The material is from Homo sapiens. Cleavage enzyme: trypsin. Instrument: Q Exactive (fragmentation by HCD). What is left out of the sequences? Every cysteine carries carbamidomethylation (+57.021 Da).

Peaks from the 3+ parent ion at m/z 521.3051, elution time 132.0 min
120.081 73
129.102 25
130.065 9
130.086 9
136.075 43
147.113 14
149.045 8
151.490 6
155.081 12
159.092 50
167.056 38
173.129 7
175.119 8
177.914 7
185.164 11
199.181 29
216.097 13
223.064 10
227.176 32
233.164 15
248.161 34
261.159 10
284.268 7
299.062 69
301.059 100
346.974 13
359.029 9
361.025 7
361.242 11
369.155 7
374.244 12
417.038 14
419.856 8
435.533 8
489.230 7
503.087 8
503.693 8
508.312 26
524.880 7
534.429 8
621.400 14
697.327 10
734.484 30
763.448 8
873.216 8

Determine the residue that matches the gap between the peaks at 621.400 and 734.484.
Spacing 113.084 -> leucine or isoleucine (L/I), residue mass 113.084.

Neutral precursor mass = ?
First m/z − 1.00728, then × 3: 1560.893 Da.

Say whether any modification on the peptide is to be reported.
No modifications to list.

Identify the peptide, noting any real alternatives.
EAWTNLLLLFLTK
Conf.: firm, 99%
Alternatives: nothing close

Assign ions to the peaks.
  147.113 y1 +K
  248.161 y2 +T
  361.242 y3 +L
  508.312 y4 +F
  621.400 y5 +L
  734.484 y6 +L
  129.102 y1-18
  130.086 y1-17
  369.155 b3-18
  697.327 b6-18
  374.244 internal-LLF
  120.081 imm(F)
  159.092 imm(W)

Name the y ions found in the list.
y1, y2, y3, y4, y5 and y6.

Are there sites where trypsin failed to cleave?
Zero.